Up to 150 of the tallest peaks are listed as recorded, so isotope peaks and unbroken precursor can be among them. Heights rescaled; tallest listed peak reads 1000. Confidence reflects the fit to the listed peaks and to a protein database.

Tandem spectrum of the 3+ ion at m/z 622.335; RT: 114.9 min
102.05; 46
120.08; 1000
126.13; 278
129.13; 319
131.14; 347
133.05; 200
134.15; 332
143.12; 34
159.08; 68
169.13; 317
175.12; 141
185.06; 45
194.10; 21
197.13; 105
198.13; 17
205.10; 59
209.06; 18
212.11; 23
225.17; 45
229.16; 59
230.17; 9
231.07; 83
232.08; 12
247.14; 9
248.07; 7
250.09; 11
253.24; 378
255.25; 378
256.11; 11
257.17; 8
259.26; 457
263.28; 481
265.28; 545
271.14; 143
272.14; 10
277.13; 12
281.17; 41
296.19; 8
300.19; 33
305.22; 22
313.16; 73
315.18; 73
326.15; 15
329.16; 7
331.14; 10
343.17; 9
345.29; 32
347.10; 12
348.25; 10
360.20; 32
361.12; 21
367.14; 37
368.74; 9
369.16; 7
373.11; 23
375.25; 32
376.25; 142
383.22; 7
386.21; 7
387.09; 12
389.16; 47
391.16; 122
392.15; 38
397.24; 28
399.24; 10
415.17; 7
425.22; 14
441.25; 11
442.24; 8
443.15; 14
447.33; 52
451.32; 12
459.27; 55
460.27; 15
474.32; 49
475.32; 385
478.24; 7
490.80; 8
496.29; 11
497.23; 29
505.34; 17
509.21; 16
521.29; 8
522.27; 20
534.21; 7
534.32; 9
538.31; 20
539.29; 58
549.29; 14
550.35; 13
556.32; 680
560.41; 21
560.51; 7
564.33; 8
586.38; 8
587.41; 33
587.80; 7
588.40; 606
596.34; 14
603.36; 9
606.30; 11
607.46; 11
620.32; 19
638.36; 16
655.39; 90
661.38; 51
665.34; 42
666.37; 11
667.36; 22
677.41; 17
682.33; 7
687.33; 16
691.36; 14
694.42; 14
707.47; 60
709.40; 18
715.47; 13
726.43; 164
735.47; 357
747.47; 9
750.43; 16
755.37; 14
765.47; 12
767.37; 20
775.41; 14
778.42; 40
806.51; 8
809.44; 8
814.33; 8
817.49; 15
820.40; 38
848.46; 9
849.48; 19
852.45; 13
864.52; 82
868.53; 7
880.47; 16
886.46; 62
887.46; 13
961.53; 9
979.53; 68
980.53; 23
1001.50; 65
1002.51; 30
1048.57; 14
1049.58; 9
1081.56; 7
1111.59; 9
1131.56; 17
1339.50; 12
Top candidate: (tmtpro)-AVIFEDC(cam)AVPVANR
Assignment confidence: 99%
Modified residues: a TMTpro tag on the N-terminus and carbamidomethylation on C7
Theoretical neutral mass: 1863.9838 Da
Backbone bonds with an ion: 12 of 13
Observed mass: 1863.983 Da
Labelled peaks: 102.05 imm(E), 120.08 imm(F), 126.13 reporter, 129.13 reporter, 131.14 reporter, 134.15 reporter, 169.13 int. VP-CO, 175.12 y1, 197.13 int. VP, 198.13 int. VP iso1, 272.14 y2-NH3, 305.22 whole tag, 343.17 y3-NH3, 347.10 int. DC(cam)A, 348.25 a1, 360.20 y3, 376.25 b1, 392.15 int. FED, 441.25 y4-H2O, 442.24 y4-NH3, 447.33 a2, 459.27 y4, 460.27 y4 iso1, 475.32 b2, 539.29 y5-NH3, 556.32 y5, 560.41 a3, 588.40 b3, 638.36 y6-NH3, 655.39 y6, 687.33 y12-NH3++, 709.40 y7-NH3, 726.43 y7, 735.47 b4, 864.52 b5, 886.46 y8, 887.46 y8 iso1, 961.53 b6-H2O, 979.53 b6, 980.53 b6 iso1

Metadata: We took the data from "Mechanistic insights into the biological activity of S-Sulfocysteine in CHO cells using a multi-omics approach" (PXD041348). Species: Cricetulus griseus. Recorded for this sample: run type: fraction series; strain: CHO-K1 GS; material: cells; extract: tryptic peptides, high pH reversed-phase fraction; fraction: fraction 2. Proteolysis: trypsin. The instrument was timsTOF Pro.